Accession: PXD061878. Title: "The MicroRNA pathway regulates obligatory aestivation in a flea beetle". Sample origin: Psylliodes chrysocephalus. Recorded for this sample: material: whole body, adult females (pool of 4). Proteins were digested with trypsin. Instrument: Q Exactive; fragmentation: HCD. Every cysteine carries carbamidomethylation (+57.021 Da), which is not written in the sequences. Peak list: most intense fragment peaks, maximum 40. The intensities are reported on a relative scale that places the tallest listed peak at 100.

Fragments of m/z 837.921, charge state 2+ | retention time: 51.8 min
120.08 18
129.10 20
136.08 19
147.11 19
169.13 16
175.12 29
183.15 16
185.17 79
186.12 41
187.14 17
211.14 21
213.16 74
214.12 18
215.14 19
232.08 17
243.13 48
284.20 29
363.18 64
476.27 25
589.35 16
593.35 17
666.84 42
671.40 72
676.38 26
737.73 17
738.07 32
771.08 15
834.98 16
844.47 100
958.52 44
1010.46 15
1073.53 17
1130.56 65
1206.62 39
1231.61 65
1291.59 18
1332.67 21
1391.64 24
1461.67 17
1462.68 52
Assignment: VIACTGDNPASLIGMR
Confidence: near certain
Alternative assignments: none found
Explained intensity: 55%; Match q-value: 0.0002; Source protein: Xylulose kinase (PSYICH_LOCUS7459, A0A9P0CWN6); Species: Psylliodes chrysocephalus; Neutral mass: 1673.827 Da
Marked peaks: y1 at 175.12, a2 at 185.17, b2 at 213.16, internal AC at 232.08, b3 at 284.20, y3 at 363.18, y4 at 476.27, y5 at 589.35, y6 at 676.38, y8 at 844.47, y9 at 958.52, y10 at 1073.53, y11 at 1130.56, y12 at 1231.61, y13 at 1391.64, y14 at 1462.68